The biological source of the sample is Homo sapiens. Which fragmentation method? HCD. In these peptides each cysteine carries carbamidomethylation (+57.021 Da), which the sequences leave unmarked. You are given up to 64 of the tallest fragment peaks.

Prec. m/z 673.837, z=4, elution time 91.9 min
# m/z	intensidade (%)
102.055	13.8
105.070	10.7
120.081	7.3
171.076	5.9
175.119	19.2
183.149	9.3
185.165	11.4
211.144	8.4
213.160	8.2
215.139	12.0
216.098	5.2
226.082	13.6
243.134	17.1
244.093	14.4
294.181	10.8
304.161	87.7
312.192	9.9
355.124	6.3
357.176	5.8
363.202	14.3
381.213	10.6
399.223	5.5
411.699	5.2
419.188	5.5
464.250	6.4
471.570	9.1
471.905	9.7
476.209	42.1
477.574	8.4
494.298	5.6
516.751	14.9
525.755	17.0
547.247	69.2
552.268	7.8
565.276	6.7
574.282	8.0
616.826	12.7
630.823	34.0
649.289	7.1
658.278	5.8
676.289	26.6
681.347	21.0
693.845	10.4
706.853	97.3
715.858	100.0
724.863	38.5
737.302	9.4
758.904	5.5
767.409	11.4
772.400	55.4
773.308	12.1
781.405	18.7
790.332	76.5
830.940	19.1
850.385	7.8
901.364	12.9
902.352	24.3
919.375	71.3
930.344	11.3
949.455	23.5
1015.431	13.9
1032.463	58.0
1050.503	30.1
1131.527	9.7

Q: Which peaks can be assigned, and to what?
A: 175.119 (y1) | 304.161 (y2) | 419.188 (y3) | 476.209 (y4) | 547.247 (y5) | 676.289 (y6) | 790.332 (y7) | 919.375 (y8) | 1032.463 (y9) | 1131.527 (y10) | 737.302 (b6) | 850.385 (b7) | 949.455 (b8) | 1050.503 (b9) | 525.755 (b9 2+) | 574.282 (b10 2+) | 630.823 (b11 2+) | 681.347 (b12 2+) | 724.863 (b13 2+) | 781.405 (b14 2+) | 830.940 (b15 2+) | 658.278 (y6-H2O) | 773.308 (y7-NH3) | 901.364 (y8-H2O) | 902.352 (y8-NH3) | 1015.431 (y9-NH3) | 171.076 (b2-CH4SO) | 516.751 (b9-H2O 2+) | 565.276 (b10-H2O 2+) | 715.858 (b13-H2O 2+) | 772.400 (b14-H2O 2+) | 183.149 (int. PL-CO) | 185.165 (int. IV-CO) | 211.144 (int. PL) | 213.160 (int. IV) | 215.139 (int. LT) | 216.098 (int. EN-CO) | 226.082 (int. EN-H2O) | 243.134 (int. IE) | 244.093 (int. EN) | 294.181 (int. TPL-H2O) | 312.192 (int. TPL) | 357.176 (int. IEN) | 399.223 (int. PLTS) | 102.055 (Imm-E)

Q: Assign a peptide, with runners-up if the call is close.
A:
1. M[+15.9949]SLDHHIVTPLTSLVIENEAGDER | very strong, 99%

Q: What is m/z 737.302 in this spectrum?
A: m/z 737.302, ion b6, the first 6 residues (MSLDHH), charge 1+.